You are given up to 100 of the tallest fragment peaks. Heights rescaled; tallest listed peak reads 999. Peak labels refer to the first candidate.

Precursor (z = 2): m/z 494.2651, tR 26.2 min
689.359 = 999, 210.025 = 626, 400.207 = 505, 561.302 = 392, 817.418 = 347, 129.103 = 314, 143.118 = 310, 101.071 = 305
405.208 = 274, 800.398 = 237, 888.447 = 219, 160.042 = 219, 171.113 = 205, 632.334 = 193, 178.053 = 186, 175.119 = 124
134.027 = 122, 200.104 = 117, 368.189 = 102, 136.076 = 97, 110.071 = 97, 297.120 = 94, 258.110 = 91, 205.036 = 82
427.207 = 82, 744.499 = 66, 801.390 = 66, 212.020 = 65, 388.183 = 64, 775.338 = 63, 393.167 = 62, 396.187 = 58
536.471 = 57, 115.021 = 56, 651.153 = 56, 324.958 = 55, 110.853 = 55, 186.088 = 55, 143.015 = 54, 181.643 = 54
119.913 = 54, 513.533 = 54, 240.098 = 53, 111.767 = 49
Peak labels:
| m/z | ion |
|---|---|
| 175.119 | y1 |
| 405.208 | y3 |
| 561.302 | y5 |
| 632.334 | y6 |
| 689.359 | y7 |
| 817.418 | y8 |
| 888.447 | y9 |
| 171.113 | b2 |
| 388.183 | y3-NH3 |
| 800.398 | y8-NH3 |
| 400.207 | y8-H2O²⁺ |
| 143.118 | a2 |
| 186.088 | int QG |
| 200.104 | int AQ |
| 101.071 | immonium Q |
Peptide: VAQGAGVTER
Match confidence: 99%
Molecular formula: C40H70N14O15
Monoisotopic mass: 986.5145 Da
Matched intensity: 58%
Cleavages seen: 7 of 9
Residues the ladder does not order: G6-V7, T8-E9

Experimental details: The protein sample was treated with trypsin for digestion. Acquisition details: instrument Q Exactive, fragmentation HCD.